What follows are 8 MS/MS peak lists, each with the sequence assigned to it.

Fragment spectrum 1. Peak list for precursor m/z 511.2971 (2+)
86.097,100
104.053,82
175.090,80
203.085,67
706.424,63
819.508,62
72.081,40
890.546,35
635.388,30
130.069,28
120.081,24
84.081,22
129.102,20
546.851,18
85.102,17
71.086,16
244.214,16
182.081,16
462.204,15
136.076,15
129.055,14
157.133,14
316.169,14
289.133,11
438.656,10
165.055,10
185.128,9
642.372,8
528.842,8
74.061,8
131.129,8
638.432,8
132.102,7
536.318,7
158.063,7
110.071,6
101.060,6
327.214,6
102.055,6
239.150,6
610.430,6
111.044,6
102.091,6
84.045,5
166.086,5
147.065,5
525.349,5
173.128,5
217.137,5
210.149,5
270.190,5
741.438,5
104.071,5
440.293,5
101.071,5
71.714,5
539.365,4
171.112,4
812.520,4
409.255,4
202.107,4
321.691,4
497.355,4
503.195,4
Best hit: MALAVRVVY
Estimated probability: 0.99
Mods: none | Organism: Homo sapiens | Observed mass: 1020.580 Da | Order not shown by the fragments: none
Ions assigned: 182.081 = y_1 | 536.318 = y_4 | 635.388 = y_5 | 706.424 = y_6 | 819.508 = y_7 | 890.546 = y_8 | 203.085 = b_2 | 316.169 = b_3 | 642.372 = b_6 | 321.691 = b_6^2 | 741.438 = b_7 | 175.090 = a_2 | 157.133 = int. AL-28 | 171.112 = int. AV | 185.128 = int. AL | 327.214 = int. AVR | 72.081 = imm(V) | 86.097 = imm(L/I) | 104.053 = imm(M) | 136.076 = imm(Y)

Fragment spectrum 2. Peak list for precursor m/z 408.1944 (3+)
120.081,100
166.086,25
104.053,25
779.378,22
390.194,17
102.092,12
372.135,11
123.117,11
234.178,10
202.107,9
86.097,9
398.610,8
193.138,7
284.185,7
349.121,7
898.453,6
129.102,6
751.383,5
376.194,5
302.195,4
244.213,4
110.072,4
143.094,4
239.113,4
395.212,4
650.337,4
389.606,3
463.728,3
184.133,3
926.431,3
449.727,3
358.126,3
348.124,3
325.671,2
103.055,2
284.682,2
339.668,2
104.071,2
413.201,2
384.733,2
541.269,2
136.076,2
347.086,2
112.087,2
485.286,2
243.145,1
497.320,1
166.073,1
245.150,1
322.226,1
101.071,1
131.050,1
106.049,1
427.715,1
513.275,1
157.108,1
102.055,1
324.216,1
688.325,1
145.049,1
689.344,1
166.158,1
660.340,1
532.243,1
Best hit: THRPTGEFMF
Estimated probability: 0.99
Mods: none | Organism: Homo sapiens | Observed mass: 1221.561 Da | Order not shown by the fragments: T1-H2, P4-G6
Ions assigned: 166.086 = y_1 | 239.113 = b_2 | 395.212 = b_3 | 650.337 = b_6 | 325.671 = b_6^2 | 779.378 = b_7 | 390.194 = b_7^2 | 463.728 = b_8^2 | 751.383 = a_7 | 532.243 = int. PTGEF | 102.055 = imm(E) | 104.053 = imm(M) | 110.072 = imm(H) | 112.087 = imm(R-17) | 120.081 = imm(F)

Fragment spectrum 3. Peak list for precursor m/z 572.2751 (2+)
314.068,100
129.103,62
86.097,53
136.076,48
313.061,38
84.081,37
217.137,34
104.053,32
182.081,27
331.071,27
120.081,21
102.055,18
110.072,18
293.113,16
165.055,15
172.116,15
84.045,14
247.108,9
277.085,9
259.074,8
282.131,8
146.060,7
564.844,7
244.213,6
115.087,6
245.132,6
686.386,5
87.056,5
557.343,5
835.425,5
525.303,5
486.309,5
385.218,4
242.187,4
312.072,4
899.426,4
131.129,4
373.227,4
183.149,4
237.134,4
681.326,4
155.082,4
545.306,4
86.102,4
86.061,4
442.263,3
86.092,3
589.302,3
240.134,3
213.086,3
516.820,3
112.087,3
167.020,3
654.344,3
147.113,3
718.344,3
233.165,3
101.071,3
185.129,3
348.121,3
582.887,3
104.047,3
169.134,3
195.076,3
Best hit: MLKIAEM[Oxidation]EY
Estimated probability: 0.99
Mods: oxidation on M7 | Organism: Homo sapiens | Observed mass: 1142.536 Da | Order not shown by the fragments: M1-L2, M7-E8
Ions assigned: 182.081 = y_1 | 899.426 = y_7 | 245.132 = b_2 | 373.227 = b_3 | 486.309 = b_4 | 557.343 = b_5 | 686.386 = b_6 | 293.113 = y_2-18 | 835.425 = y_7-64 | 217.137 = a_2 | 348.121 = int. AEM[Oxidation] | 442.263 = int. KIAE | 84.045 = imm(E-18) | 84.081 = imm(K-17) | 86.097 = imm(L/I) | 102.055 = imm(E) | 104.053 = imm(M) | 136.076 = imm(Y)

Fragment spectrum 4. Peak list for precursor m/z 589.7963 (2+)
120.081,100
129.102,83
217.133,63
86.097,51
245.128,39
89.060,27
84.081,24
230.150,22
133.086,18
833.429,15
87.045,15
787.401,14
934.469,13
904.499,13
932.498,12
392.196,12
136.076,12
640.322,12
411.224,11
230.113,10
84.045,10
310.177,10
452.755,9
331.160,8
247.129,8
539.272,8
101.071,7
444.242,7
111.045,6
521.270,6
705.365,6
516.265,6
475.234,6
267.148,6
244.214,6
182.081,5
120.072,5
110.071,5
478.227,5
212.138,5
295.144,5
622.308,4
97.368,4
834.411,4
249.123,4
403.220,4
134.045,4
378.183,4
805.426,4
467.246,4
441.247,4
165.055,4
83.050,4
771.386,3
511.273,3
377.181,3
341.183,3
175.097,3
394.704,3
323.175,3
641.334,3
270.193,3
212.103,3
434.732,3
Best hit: FPFFTQTKY
Estimated probability: 0.99
Mods: none | Organism: Homo sapiens | Observed mass: 1177.578 Da | Order not shown by the fragments: T5-Q6
Ions assigned: 182.081 = y_1 | 310.177 = y_2 | 411.224 = y_3 | 787.401 = y_6 | 934.469 = y_7 | 516.265 = y_8^2 | 245.128 = b_2 | 392.196 = b_3 | 539.272 = b_4 | 521.270 = y_4-18 | 622.308 = b_5-18 | 217.133 = a_2 | 511.273 = a_4 | 212.103 = int. TQ-18 | 212.138 = int. TK-18 | 230.113 = int. TQ | 230.150 = int. TK | 249.123 = int. FT | 267.148 = int. FF-28 | 295.144 = int. FF | 331.160 = int. TQT | 377.181 = int. FTQ | 478.227 = int. FTQT | 84.045 = imm(Q-17) | 84.081 = imm(K-17) | 101.071 = imm(Q) | 120.081 = imm(F) | 136.076 = imm(Y)

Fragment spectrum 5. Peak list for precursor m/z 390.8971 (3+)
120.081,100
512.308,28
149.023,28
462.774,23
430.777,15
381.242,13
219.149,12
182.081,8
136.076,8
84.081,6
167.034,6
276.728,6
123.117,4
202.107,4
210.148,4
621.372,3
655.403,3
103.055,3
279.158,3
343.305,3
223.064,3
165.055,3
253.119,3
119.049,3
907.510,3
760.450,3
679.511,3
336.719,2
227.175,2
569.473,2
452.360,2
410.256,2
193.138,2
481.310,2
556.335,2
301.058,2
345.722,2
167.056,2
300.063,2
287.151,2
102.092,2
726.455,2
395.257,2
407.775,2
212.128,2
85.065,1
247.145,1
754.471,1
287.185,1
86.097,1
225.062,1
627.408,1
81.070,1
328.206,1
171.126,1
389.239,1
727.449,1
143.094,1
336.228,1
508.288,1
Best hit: FVFRIRVAY
Estimated probability: 0.99
Mods: none | Organism: Homo sapiens | Observed mass: 1169.669 Da | Order not shown by the fragments: none
Ions assigned: 182.081 = y_1 | 253.119 = y_2 | 508.288 = y_4 | 621.372 = y_5 | 389.239 = y_6^2 | 462.774 = y_7^2 | 512.308 = y_8^2 | 247.145 = b_2 | 410.256 = b_6^2 | 760.450 = y_6-17 | 907.510 = y_7-17 | 219.149 = a_2 | 86.097 = imm(L/I) | 120.081 = imm(F) | 136.076 = imm(Y)

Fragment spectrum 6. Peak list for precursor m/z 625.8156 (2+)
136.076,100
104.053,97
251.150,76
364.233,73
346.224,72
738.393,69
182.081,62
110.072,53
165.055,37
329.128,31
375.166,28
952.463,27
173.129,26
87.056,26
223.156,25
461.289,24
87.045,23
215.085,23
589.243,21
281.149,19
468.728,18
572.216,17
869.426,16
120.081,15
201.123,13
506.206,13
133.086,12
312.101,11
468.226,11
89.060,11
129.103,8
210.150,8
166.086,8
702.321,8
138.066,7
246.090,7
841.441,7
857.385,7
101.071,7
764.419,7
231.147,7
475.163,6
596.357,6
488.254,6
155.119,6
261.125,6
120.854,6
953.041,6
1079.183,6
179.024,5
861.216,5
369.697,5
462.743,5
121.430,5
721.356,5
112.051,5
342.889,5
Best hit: HLLPYNMTVY
Estimated probability: 0.98
Mods: none | Organism: Homo sapiens | Observed mass: 1249.617 Da | Order not shown by the fragments: H1-L2, Y5-N6
Ions assigned: 182.081 = y_1 | 281.149 = y_2 | 251.150 = b_2 | 364.233 = b_3 | 461.289 = b_4 | 738.393 = b_6 | 369.697 = b_6^2 | 869.426 = b_7 | 346.224 = b_3-18 | 952.463 = b_8-18 | 223.156 = a_2 | 841.441 = a_7 | 173.129 = int. TV-28 | 201.123 = int. TV | 246.090 = int. NM | 261.125 = int. PY | 375.166 = int. PYN | 488.254 = int. LPYN | 506.206 = int. PYNM | 87.056 = imm(N) | 104.053 = imm(M) | 110.072 = imm(H) | 136.076 = imm(Y)

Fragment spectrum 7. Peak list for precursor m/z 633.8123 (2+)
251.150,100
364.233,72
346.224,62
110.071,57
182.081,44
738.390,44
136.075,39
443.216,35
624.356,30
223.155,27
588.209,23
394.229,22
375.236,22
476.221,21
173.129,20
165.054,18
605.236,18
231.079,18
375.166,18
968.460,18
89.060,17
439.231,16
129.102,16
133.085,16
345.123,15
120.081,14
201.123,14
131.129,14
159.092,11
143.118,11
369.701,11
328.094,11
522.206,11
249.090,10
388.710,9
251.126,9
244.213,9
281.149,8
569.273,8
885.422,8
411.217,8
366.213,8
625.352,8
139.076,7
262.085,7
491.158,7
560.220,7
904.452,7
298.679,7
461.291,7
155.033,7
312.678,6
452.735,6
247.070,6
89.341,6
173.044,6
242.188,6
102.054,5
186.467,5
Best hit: HLLPYNM[Oxidation]TVY
Estimated probability: 0.98
Mods: oxidation on M7 | Organism: Homo sapiens | Observed mass: 1265.610 Da | Order not shown by the fragments: H1-L2
Ions assigned: 182.081 = y_1 | 281.149 = y_2 | 251.150 = b_2 | 364.233 = b_3 | 461.291 = b_4 | 312.678 = b_5^2 | 738.390 = b_6 | 369.701 = b_6^2 | 885.422 = b_7 | 443.216 = b_7^2 | 346.224 = b_3-18 | 968.460 = b_8-18 | 223.155 = a_2 | 173.129 = int. TV-28 | 201.123 = int. TV | 231.079 = int. M[Oxidation]T-18 | 249.090 = int. M[Oxidation]T | 262.085 = int. NM[Oxidation] | 375.166 = int. PYN | 110.071 = imm(H) | 136.075 = imm(Y)

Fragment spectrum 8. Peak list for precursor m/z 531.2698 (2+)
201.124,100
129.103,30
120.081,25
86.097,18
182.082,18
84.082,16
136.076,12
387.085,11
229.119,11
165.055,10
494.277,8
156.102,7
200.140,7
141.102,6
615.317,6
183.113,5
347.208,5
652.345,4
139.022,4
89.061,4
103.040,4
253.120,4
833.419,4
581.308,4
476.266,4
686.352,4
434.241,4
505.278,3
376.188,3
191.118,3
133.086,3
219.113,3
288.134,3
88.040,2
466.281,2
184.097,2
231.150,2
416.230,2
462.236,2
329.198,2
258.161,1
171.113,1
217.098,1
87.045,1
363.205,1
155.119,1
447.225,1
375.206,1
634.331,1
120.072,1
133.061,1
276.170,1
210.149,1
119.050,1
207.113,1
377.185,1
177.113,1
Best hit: DIFAKFSAY
Estimated probability: 0.85
Mods: none | Observed mass: 1060.525 Da | Order not shown by the fragments: D1-I2, K5-S7
Ions assigned: 182.082 = y_1 | 253.120 = y_2 | 615.317 = y_5 | 686.352 = y_6 | 833.419 = y_7 | 229.119 = b_2 | 376.188 = b_3 | 447.225 = b_4 | 88.040 = a_1 | 201.124 = a_2 | 191.118 = int. FA-28 | 200.140 = int. AK | 219.113 = int. FA | 276.170 = int. KF | 347.208 = int. FAK | 363.205 = int. KFS | 434.241 = int. AKFS | 494.277 = int. FAKF | 84.082 = imm(K-17) | 86.097 = imm(L/I) | 120.081 = imm(F) | 136.076 = imm(Y)

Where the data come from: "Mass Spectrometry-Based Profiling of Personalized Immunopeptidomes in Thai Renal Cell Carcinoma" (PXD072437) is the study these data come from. The biological material was derived from Homo sapiens. Measurement was carried out with no protease digestion. Source instrument: Q Exactive HF.